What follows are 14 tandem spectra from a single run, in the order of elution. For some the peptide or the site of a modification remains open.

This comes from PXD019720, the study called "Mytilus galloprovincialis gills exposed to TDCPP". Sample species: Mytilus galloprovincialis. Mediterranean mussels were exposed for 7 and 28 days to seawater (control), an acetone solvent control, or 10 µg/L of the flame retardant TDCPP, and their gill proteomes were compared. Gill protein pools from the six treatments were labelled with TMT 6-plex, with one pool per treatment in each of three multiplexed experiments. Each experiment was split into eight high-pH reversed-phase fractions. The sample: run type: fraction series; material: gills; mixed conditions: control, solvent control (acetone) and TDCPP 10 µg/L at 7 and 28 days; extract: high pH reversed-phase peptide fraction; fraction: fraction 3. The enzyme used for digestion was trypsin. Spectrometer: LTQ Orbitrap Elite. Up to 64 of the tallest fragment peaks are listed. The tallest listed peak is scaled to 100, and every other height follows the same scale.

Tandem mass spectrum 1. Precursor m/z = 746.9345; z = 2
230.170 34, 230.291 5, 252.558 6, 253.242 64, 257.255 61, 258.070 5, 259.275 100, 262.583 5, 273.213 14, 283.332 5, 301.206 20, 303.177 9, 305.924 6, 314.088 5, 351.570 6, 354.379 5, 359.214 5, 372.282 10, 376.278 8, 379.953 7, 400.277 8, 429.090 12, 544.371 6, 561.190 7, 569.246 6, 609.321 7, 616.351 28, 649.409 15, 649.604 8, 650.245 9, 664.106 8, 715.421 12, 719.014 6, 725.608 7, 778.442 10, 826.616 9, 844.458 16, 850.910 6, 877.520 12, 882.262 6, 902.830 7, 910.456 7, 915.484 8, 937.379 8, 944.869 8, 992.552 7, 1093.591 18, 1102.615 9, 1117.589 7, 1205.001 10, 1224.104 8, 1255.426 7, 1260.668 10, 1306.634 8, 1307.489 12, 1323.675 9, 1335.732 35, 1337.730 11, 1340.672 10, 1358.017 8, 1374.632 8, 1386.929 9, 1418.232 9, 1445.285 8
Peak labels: y1 at 376.278 | y4 at 649.409 | y5 at 778.442 | y6 at 877.520 | y7 at 992.552 | y8 at 1093.591 | b1 at 301.206 | b2 at 400.277 | b4 at 616.351 | b5 at 715.421 | b6 at 844.458 | b7 at 915.484 | b9 at 1117.589 | a1 at 273.213 | a2 at 372.282 | intact tag at 230.170
Suggested sequence: [TMT6plex]-AVTDVEATTK[TMT6plex]
ID confidence: high
PTMs: a TMT 6/10/11-plex tag on the N-terminus and a TMT 6/10/11-plex tag on K10 | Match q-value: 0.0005 | Neutral mass: 1491.854 Da | Stretches of unproven order: none

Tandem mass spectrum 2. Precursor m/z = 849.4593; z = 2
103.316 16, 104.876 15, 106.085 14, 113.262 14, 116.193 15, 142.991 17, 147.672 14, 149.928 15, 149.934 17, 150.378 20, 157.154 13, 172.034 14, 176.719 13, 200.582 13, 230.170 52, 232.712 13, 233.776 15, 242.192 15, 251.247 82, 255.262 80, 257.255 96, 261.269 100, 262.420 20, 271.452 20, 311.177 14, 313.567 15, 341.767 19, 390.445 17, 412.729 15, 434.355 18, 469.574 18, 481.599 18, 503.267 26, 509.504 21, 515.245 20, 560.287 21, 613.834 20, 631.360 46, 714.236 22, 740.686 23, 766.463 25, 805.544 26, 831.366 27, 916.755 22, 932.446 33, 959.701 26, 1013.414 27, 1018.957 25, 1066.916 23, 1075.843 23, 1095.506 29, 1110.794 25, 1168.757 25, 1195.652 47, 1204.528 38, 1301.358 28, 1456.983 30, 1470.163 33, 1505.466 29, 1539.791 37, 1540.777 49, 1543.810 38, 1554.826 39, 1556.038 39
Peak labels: y4 at 766.463 | y9 at 1195.652 | b3 at 503.267 | b4 at 560.287 | b8 at 932.446 | b9 at 1095.506 | intact tag at 230.170
Suggested sequence: [TMT6plex]-GTDGVASDYQVK[TMT6plex]
ID confidence: fairly high
PTMs: a TMT 6/10/11-plex tag on the N-terminus and a TMT 6/10/11-plex tag on K12 | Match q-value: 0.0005 | Neutral mass: 1696.904 Da | Stretches of unproven order: G1-D3, V5-D8, Q10-K12

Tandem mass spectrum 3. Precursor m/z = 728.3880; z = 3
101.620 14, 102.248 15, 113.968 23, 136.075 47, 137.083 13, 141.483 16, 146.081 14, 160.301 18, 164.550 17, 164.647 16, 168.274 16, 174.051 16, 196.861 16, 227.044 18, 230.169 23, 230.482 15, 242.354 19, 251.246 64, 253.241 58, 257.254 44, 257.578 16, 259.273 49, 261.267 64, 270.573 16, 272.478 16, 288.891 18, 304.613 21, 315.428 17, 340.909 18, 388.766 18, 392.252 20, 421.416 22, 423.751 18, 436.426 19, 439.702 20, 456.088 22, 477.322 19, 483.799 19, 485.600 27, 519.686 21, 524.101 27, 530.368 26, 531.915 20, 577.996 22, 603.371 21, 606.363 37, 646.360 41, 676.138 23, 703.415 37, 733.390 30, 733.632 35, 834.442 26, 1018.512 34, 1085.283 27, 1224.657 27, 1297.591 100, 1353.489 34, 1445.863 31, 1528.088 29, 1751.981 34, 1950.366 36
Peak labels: y2 at 477.322 | y3 at 606.363 | y4 at 703.415 | b4 at 646.360 | b5 at 733.390 | b6 at 834.442 | b8 at 1018.512 | Imm-Y at 136.075 | intact tag at 230.169
Suggested sequence: [TMT6plex]-ETVSSTPSYTPTPETK[TMT6plex]
ID confidence: fairly high
PTMs: a TMT 6/10/11-plex tag on the N-terminus and a TMT 6/10/11-plex tag on K16 | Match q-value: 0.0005 | Neutral mass: 2182.142 Da | Stretches of unproven order: E1-S4, P7-S8, Y9-T12, T15-K16

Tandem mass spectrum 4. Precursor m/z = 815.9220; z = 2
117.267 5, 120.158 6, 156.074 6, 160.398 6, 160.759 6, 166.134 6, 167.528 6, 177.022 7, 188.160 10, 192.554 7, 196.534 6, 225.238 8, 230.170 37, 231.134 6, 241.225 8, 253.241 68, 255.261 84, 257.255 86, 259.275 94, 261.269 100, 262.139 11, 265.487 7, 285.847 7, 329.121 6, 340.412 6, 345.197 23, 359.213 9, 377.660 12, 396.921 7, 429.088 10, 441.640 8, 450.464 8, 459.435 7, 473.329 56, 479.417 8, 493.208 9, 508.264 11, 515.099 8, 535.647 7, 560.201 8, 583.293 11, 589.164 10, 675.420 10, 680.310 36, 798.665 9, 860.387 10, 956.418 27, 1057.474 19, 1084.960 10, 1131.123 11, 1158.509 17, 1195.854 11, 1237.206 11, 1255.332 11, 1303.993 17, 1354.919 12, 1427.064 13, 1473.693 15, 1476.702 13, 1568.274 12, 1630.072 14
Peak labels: y2 at 473.329 | y4 at 675.420 | b1 at 345.197 | b2 at 508.264 | b4 at 680.310 | b6 at 956.418 | b7 at 1057.474 | b8 at 1158.509 | intact tag at 230.170
Suggested sequence: [TMT6plex]-DYGDFETTPK[TMT6plex]
ID confidence: high
PTMs: a TMT 6/10/11-plex tag on the N-terminus and a TMT 6/10/11-plex tag on K10 | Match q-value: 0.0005 | Neutral mass: 1629.829 Da | Stretches of unproven order: G3-D4, F5-E6, P9-K10

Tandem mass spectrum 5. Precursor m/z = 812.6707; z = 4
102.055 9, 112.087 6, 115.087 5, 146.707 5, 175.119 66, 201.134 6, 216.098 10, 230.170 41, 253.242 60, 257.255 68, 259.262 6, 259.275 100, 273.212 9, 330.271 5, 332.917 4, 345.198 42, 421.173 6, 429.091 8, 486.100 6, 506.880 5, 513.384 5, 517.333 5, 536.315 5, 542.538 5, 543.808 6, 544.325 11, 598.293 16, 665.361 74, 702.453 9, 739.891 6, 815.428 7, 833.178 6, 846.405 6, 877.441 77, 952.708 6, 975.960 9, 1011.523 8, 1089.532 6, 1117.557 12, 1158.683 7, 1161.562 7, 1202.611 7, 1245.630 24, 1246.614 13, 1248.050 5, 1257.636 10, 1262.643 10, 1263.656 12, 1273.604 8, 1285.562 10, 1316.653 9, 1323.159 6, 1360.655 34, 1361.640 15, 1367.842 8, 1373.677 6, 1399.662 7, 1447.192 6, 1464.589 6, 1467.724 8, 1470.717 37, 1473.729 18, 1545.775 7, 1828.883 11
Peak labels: y1 at 175.119 | y5 at 665.361 | y7 at 877.441 | y11 at 1262.643 | y23(2+) at 1273.604 | b1 at 345.198 | b2 at 702.453 | b6(2+) at 536.315 | b11(2+) at 815.428 | y9-NH3 at 1117.557 | y11-NH3 at 1245.630 | y12-NH3 at 1360.655 | y13-NH3 at 1473.729 | Imm-E at 102.055 | Imm-R-NH3 at 112.087 | intact tag at 230.170 | y11+i at 1263.656
Suggested sequence: [TMT6plex]-DK[TMT6plex]PQGSNIDESQLDGATRPDFTLER
ID confidence: fairly high
PTMs: a TMT 6/10/11-plex tag on the N-terminus and a TMT 6/10/11-plex tag on K2 | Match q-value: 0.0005 | Neutral mass: 3246.654 Da | Stretches of unproven order: P3-S6, N7-S11, Q12-D14, G15-R18, P19-D20, F21-E24

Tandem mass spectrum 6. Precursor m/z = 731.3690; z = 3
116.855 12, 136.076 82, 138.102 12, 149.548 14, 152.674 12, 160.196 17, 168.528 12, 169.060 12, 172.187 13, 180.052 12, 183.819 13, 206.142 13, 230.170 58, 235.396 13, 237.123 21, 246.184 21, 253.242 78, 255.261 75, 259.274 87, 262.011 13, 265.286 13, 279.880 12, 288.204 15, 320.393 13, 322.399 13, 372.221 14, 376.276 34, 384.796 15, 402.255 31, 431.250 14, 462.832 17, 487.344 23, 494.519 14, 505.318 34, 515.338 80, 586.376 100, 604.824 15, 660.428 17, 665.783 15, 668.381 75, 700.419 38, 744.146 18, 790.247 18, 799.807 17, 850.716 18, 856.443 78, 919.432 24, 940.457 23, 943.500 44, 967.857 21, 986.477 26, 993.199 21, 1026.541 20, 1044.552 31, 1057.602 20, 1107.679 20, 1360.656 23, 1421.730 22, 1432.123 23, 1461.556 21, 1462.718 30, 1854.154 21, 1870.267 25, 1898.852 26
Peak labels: y1 at 376.276 | y2 at 505.318 | y3 at 668.381 | y5 at 856.443 | b2 at 402.255 | b3 at 515.338 | b4 at 586.376 | b5 at 700.419 | b7 at 943.500 | b8 at 1044.552 | b8-H2O at 1026.541 | a3 at 487.344 | Imm-Y at 136.076 | intact tag at 230.170
Suggested sequence: [TMT6plex]-ATLANQDTYEGMYEK[TMT6plex]
ID confidence: high
PTMs: a TMT 6/10/11-plex tag on the N-terminus and a TMT 6/10/11-plex tag on K15 | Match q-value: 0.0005 | Neutral mass: 2191.085 Da | Stretches of unproven order: A1-T2, Q6-D7, Y9-E10, G11-M12

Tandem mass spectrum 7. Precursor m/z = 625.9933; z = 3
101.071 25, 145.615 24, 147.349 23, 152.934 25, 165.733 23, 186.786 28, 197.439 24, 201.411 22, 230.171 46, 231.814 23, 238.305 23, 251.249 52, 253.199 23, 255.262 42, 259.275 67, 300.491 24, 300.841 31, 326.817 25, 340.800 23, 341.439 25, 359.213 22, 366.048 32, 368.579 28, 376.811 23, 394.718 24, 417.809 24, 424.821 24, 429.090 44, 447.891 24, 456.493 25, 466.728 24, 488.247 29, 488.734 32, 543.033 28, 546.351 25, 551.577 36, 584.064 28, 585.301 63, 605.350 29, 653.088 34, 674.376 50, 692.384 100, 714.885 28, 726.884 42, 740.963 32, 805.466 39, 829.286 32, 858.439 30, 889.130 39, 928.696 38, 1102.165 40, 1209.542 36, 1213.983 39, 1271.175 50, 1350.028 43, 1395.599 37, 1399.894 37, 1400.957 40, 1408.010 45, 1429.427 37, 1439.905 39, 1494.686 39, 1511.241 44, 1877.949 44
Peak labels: y4 at 488.247 | y5 at 585.301 | b1 at 359.213 | b3 at 605.350 | b4 at 692.384 | b5 at 805.466 | b4-H2O at 674.376 | Imm-Q at 101.071 | intact tag at 230.171
Suggested sequence: [TMT6plex]-EVFSLTQEQPPESR
ID confidence: fairly high
PTMs: a TMT 6/10/11-plex tag on the N-terminus | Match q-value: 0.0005 | Neutral mass: 1874.958 Da | Stretches of unproven order: V2-F3, T6-Q9, P11-R14

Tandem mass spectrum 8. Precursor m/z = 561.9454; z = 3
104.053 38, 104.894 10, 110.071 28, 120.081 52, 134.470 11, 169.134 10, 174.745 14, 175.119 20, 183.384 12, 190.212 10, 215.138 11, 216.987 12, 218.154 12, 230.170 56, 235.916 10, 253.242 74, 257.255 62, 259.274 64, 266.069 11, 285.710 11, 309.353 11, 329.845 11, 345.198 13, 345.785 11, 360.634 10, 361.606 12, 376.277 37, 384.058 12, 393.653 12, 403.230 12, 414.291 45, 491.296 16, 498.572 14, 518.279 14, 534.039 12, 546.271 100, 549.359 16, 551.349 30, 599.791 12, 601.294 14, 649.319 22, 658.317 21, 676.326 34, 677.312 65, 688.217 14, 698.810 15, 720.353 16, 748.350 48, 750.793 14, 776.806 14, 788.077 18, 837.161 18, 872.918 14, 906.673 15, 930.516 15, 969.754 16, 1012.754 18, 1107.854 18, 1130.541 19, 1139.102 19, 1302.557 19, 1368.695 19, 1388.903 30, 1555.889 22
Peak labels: y1 at 175.119 | y3 at 403.230 | y6 at 676.326 | b1 at 345.198 | b3 at 546.271 | b4 at 677.312 | b5 at 748.350 | y5-H2O at 601.294 | y6-H2O at 658.317 | a3 at 518.279 | a4 at 649.319 | a5 at 720.353 | Imm-M at 104.053 | Imm-F at 120.081 | intact tag at 230.170
Suggested sequence: [TMT6plex]-DSNMALFGTDVER
ID confidence: high
PTMs: a TMT 6/10/11-plex tag on the N-terminus | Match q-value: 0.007 | Neutral mass: 1682.814 Da | Stretches of unproven order: S2-N3, L6-F7, G8-D10, V11-E12

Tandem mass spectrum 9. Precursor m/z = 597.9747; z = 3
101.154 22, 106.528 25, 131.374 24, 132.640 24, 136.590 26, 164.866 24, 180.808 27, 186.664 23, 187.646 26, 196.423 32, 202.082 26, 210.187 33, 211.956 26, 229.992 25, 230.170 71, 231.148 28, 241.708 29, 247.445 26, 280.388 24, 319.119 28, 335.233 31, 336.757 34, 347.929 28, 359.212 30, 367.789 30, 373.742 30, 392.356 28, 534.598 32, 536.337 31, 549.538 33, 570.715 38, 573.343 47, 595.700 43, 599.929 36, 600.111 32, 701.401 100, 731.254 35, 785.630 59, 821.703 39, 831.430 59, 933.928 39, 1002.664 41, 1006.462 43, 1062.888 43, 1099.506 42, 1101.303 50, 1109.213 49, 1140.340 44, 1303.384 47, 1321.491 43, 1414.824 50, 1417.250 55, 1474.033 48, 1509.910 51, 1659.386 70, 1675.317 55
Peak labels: y7 at 831.430 | b1 at 359.212 | b3 at 573.343 | b4 at 701.401 | intact tag at 230.170
Suggested sequence: [TMT6plex]-EITQMESNIDNLR
ID confidence: fairly high
PTMs: a TMT 6/10/11-plex tag on the N-terminus | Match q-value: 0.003 | Neutral mass: 1790.902 Da | Stretches of unproven order: I2-T3, M5-E6, S7-R13

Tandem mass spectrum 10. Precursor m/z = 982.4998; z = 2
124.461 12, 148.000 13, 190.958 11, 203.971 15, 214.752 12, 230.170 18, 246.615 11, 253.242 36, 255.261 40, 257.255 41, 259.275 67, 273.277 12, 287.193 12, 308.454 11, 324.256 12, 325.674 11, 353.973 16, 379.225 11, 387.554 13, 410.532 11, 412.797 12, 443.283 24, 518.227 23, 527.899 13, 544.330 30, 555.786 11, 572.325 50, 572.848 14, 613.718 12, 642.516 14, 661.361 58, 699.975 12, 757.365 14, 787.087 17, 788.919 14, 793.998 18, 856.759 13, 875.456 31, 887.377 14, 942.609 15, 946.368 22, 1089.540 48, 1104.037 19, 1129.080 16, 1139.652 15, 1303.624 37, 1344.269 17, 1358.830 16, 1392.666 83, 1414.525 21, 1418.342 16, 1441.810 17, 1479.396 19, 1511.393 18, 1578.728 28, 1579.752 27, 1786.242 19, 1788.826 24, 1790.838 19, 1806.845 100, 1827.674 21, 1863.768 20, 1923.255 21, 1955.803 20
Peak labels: y6 at 661.361 | y8 at 875.456 | y13 at 1392.666 | y15 at 1578.728 | b1 at 287.193 | b3 at 443.283 | b4 at 572.325 | b9 at 1089.540 | b11 at 1303.624 | a4 at 544.330 | int(PASFD) at 518.227 | intact tag at 230.170
Suggested sequence: [TMT6plex]-GVGEPASFDVDLSQASR
ID confidence: fairly high
PTMs: a TMT 6/10/11-plex tag on the N-terminus | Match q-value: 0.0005 | Neutral mass: 1962.985 Da | Stretches of unproven order: P5-D9, V10-D11, L12-R17

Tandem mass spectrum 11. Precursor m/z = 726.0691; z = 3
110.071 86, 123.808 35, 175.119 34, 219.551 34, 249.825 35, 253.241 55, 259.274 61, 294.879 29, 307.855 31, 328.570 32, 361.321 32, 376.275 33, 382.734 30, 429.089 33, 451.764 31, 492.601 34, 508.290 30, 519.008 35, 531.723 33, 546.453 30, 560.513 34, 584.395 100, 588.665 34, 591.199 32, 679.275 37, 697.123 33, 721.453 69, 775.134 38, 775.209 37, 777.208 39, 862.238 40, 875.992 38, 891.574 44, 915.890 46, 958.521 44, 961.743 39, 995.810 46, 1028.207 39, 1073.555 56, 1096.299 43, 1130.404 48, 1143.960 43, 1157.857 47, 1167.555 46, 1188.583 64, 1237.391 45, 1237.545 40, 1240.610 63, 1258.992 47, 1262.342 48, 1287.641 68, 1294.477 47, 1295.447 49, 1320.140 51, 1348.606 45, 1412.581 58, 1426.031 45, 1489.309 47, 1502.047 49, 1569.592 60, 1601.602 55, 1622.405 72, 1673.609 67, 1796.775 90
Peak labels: y1 at 175.119 | y8 at 958.521 | y9 at 1073.555 | y10 at 1188.583 | y11 at 1287.641 | b3 at 584.395 | b4 at 721.453 | Imm-H at 110.071
Suggested sequence: [TMT6plex]-QLLHAPVDDAQEILQTR
ID confidence: fairly high
PTMs: a TMT 6/10/11-plex tag on the N-terminus | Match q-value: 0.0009 | Neutral mass: 2175.185 Da | Stretches of unproven order: Q1-L3, A5-P6, A10-T16

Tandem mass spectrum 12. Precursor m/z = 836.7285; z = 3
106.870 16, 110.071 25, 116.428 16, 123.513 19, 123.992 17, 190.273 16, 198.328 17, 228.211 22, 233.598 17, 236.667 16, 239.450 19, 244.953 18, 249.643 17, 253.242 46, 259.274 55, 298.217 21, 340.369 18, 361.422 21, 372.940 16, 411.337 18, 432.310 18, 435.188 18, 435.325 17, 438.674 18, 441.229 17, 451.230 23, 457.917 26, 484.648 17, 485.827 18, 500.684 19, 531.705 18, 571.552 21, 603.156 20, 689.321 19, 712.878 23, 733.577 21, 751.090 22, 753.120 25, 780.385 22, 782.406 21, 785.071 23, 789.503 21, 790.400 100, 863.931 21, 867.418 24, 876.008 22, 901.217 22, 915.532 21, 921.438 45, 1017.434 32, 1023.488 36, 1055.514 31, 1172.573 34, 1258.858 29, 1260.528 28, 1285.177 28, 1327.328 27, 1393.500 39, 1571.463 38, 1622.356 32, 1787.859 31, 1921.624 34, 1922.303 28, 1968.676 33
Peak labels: y3 at 451.230 | y8 at 1017.434 | y10 at 1260.528 | b5 at 790.400 | b6 at 921.438 | Imm-H at 110.071
Suggested sequence: [TMT6plex]-TLC[Carbamidomethyl]EGMTLLNEQGHEDFER
ID confidence: fairly high
PTMs: a TMT 6/10/11-plex tag on the N-terminus and carbamidomethylation on C3 | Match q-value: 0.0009 | Neutral mass: 2507.164 Da | Stretches of unproven order: T1-G5, T7-L9, N10-E11, Q12-D16, F17-R19

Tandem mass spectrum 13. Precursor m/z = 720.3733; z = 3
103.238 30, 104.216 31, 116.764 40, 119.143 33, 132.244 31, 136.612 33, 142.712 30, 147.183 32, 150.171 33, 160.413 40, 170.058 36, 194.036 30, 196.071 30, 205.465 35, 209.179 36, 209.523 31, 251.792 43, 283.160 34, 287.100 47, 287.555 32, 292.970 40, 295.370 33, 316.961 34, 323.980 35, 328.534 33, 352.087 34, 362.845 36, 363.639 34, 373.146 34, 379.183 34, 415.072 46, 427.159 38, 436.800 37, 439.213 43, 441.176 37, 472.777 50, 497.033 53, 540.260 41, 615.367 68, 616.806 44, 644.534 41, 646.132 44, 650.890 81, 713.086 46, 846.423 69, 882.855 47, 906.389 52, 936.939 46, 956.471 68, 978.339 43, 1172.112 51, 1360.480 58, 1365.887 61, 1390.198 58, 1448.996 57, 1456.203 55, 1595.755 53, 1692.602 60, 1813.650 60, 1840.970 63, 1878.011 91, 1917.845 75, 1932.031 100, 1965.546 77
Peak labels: y9 at 956.471 | b6 at 846.423
Suggested sequence: [TMT6plex]-VAMEGELLMDNAPEIAAR
ID confidence: low
Neutral mass: 2158.098 Da

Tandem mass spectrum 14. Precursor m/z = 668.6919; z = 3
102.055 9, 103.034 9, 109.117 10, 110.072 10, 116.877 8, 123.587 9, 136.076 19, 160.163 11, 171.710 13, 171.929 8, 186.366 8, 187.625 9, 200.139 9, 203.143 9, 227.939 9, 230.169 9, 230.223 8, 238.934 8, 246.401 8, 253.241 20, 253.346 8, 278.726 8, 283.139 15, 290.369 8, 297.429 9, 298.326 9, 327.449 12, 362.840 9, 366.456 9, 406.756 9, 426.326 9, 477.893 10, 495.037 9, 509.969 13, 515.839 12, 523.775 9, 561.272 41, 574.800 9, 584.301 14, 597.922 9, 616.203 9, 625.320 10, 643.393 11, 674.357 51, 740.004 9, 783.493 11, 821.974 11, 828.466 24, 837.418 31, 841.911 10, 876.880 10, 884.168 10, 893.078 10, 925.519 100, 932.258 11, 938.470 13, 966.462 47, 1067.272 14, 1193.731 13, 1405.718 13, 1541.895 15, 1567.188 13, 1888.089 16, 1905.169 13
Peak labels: y6 at 643.393 | y8 at 828.466 | y9 at 925.519 | b3 at 561.272 | b4 at 674.357 | b5 at 837.418 | b6 at 966.462 | a6 at 938.470 | int(PGQ) at 283.139 | Imm-E at 102.055 | Imm-Y at 136.076 | intact tag at 230.169
Suggested sequence: [TMT6plex]-ESDLYELPGQLGNALR
ID confidence: fairly high
PTMs: a TMT 6/10/11-plex tag on the N-terminus | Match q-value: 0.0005 | Neutral mass: 2003.054 Da | Stretches of unproven order: E1-D3, G9-Q10, L11-R16